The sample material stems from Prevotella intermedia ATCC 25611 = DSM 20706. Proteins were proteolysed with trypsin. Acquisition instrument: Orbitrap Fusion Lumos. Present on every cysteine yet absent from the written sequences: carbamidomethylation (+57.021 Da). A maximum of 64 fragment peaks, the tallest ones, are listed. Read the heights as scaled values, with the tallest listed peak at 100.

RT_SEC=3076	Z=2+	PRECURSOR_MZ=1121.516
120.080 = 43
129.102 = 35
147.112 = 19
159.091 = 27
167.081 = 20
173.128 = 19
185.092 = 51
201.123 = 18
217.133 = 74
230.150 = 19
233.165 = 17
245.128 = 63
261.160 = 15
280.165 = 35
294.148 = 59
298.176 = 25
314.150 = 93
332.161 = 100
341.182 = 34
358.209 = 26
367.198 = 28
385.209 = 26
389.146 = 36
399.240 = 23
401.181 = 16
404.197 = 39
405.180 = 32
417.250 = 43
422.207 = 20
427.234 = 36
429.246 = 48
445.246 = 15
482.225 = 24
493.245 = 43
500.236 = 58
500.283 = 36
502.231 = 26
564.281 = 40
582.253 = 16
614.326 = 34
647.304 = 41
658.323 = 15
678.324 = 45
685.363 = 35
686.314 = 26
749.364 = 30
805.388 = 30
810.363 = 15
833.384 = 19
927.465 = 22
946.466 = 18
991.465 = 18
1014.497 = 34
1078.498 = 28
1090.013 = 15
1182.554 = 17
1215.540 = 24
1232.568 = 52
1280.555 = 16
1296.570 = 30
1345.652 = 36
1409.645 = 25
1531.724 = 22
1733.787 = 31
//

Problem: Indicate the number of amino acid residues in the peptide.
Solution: It has 19 residues.

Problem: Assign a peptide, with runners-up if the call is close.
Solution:
* FPSISDWIW(diox)SNQANAAQM(ox)K: 90%

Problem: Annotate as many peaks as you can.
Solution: 120.080 is imm. F; 129.102 is y1-H2O; 147.112 is y1; 159.091 is imm. W; 167.081 is internal PS-H2O; 173.128 is internal SI-CO; 185.092 is internal PS; 201.123 is internal SI; 217.133 is a2; 230.150 is y2-CH4SO; 245.128 is b2; 280.165 is internal PSI-H2O; 294.148 is y2; 298.176 is internal PSI; 314.150 is b3-H2O; 332.161 is b3; 358.209 is y3-CH4SO; 385.209 is internal PSIS; 389.146 is internal SDW; 401.181 is internal SNQA; 404.197 is y3-H2O; 405.180 is y3-NH3; 417.250 is a4; 422.207 is y3; 427.234 is b4-H2O; 429.246 is y4-CH4SO; 445.246 is b4; 493.245 is y4; 500.236 is internal PSISD; 500.283 is y5-CH4SO; 502.231 is internal ISDW; 564.281 is y5; 614.326 is y6-CH4SO; 647.304 is b6; 678.324 is y6; 685.363 is y7-CH4SO; 686.314 is internal PSISDW; 749.364 is y7; 805.388 is a7; 833.384 is b7; 927.465 is y9-CH4SO; 946.466 is b8; 991.465 is y9; 1014.497 is y10-CH4SO; 1078.498 is y10; 1232.568 is y11-CH4SO; 1296.570 is y11; 1345.652 is y12-CH4SO; 1409.645 is y12; 1531.724 is y13-CH4SO; 1733.787 is y15-CH4SO